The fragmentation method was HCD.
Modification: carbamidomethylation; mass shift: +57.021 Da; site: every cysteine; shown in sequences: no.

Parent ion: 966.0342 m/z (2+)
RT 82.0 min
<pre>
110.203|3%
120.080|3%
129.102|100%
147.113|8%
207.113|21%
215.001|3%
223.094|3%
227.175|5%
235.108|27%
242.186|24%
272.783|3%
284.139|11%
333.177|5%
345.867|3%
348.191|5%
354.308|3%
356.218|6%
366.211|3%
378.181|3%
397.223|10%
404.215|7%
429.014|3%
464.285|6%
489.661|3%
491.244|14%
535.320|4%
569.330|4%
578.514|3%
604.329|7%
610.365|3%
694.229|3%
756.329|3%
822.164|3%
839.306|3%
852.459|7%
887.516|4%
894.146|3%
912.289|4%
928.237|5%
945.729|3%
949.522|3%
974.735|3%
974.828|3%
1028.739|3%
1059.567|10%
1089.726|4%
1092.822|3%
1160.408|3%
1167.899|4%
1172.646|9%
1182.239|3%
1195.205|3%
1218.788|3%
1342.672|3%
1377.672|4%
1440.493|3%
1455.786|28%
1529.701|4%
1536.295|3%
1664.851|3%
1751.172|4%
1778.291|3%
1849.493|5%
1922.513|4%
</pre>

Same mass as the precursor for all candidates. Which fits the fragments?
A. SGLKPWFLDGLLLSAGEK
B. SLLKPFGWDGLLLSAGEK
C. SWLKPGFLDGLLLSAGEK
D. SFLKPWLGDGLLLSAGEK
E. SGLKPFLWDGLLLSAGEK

Candidate D, SFLKPWLGDGLLLSAGEK. The counts of b and y ions that match are 6 for A, 6 for B, 6 for C, 11 for D and 6 for E.

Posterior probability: 99%
Fragment ions:
147.113	y1
333.177	y3
404.215	y4
491.244	y5
604.329	y6
887.516	y9
1059.567	y11
1172.646	y12
1455.786	y14
235.108	b2
348.191	b3
129.102	y1-H2O
207.113	a2
397.223	internal PWL
120.080	F immonium